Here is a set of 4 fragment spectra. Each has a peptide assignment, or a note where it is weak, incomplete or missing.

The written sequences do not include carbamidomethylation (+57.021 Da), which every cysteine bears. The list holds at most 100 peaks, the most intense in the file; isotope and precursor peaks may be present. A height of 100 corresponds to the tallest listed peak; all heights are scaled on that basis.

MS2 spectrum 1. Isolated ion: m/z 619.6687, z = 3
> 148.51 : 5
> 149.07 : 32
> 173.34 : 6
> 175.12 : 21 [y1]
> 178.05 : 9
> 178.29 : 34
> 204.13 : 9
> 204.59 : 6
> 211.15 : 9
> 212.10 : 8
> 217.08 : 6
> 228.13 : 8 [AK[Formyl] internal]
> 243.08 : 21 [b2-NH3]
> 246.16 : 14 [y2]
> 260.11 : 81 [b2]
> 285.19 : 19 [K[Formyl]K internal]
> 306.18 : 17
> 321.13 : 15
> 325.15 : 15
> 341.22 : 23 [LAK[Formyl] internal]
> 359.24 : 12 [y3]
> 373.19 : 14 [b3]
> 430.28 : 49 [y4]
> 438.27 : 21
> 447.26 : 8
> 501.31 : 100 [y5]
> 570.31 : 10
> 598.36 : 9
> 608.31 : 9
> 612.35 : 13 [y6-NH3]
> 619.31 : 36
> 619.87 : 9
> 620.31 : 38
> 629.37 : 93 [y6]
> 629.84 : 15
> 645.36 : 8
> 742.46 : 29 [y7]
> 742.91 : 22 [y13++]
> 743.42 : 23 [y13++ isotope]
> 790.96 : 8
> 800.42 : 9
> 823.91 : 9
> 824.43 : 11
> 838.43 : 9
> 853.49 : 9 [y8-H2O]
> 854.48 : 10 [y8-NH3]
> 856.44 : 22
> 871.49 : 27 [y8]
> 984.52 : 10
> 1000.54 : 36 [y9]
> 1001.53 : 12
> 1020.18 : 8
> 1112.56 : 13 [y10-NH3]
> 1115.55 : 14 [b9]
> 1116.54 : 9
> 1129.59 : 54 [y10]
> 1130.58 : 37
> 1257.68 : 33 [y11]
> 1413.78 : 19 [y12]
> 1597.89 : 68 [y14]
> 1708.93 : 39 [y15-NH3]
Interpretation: MQLAK[Formyl]KEEELQAALAR, 75%; else MQLAKK[Formyl]EEELQAALAR, 15%

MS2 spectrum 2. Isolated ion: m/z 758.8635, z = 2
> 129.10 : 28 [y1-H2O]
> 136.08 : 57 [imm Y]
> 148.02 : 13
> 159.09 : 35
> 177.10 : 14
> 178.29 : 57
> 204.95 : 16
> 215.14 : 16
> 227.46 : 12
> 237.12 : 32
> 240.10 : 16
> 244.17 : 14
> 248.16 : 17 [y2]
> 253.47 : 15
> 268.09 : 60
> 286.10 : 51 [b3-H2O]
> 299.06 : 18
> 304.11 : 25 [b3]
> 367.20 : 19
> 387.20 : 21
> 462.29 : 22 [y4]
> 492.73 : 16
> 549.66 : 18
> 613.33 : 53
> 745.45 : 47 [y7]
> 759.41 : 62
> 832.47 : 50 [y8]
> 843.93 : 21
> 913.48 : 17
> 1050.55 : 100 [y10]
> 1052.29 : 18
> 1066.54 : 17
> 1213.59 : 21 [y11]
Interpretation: DSTYSMSST[Dehydrated]LTLTK, 20%; else DSTYSMSS[Dehydrated]TLTLTK, 15%

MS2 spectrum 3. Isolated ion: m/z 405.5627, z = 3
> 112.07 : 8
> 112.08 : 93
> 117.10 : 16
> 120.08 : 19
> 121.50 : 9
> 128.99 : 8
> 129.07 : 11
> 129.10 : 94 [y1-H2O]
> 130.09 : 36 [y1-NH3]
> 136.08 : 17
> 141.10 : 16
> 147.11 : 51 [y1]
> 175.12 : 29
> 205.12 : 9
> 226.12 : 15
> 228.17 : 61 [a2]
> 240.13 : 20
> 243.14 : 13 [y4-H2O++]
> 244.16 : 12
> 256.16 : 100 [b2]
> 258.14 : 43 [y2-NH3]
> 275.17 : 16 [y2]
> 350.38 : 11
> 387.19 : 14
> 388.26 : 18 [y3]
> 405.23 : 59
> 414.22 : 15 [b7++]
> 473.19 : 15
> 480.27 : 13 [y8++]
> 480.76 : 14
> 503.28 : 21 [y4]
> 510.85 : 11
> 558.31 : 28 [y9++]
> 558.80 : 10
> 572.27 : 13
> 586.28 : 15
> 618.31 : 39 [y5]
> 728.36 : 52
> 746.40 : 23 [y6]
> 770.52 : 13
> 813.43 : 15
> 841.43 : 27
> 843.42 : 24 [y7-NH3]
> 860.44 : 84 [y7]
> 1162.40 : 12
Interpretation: VK[Formyl]VNKDDIQK, 85%

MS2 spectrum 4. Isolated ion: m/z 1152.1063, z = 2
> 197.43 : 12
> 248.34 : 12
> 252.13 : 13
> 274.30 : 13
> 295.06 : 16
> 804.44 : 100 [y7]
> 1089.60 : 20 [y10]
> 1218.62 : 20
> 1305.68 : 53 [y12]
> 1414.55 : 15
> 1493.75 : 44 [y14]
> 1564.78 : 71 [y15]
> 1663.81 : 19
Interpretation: IIGLDQVAGMSETALPGAFK[Formyl]TR, 35%

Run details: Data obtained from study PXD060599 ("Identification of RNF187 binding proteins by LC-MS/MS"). The material is from Homo sapiens. Protease used: trypsin. Run on Orbitrap Fusion Lumos. Note that fragments of known charge are reported as if singly charged.